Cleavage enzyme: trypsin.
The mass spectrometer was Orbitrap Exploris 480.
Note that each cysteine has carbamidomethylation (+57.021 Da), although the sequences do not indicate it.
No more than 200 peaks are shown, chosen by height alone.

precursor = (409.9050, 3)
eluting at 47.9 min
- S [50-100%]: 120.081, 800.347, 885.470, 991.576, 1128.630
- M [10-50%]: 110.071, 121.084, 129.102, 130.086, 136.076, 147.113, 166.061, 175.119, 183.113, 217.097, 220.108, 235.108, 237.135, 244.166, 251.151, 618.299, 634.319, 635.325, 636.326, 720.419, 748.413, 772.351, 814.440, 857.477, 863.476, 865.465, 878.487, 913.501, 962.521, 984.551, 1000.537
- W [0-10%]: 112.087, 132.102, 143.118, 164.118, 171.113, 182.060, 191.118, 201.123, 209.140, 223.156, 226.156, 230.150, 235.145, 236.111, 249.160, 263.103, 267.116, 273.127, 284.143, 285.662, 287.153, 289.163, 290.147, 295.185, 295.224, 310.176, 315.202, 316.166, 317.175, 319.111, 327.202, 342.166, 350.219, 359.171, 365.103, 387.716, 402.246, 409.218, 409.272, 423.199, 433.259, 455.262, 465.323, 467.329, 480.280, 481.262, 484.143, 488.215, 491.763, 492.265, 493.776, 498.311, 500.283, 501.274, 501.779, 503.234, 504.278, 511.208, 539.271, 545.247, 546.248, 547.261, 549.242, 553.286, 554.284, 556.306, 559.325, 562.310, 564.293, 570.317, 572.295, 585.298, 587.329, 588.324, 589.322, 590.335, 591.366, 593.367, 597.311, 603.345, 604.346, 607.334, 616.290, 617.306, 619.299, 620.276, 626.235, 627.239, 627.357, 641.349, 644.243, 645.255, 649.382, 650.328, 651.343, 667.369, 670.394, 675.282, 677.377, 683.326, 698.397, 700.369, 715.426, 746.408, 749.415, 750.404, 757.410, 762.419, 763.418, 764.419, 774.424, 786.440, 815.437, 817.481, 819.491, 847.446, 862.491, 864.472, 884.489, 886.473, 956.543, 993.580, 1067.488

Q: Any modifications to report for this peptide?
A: No.

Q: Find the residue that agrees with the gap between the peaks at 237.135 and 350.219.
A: The step is 113.084; leucine or isoleucine (L/I) has residue mass 113.084 and matches it.

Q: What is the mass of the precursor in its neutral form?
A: 1226.693 Da [(m/z − 1.00728) × 3].

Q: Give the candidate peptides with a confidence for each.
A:
  VHLYRPFAPK: 99%

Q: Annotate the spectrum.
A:
147.113 → y1+
244.166 → y2+
315.202 → y3+
559.325 → y5+
715.426 → y6+
878.487 → y7+
991.576 → y8+
1128.630 → y9+
237.135 → b2+
350.219 → b3+
913.501 → b7+
984.551 → b8+
129.102 → y1-H2O+
130.086 → y1-NH3+
226.156 → y2-H2O+
698.397 → y6-NH3+
556.306 → y9-NH3++
209.140 → a2+
956.543 → a8+
316.166 → internal PFA
433.259 → internal LYR
564.293 → internal YRPF
570.317 → internal HLYR
110.071 → imm. H
112.087 → imm. R-NH3
120.081 → imm. F
136.076 → imm. Y
121.084 → imm. F isotope

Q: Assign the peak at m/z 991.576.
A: The ion at m/z 991.576 is y8+, corresponding to the last 8 residues (LYRPFAPK), charge 1+.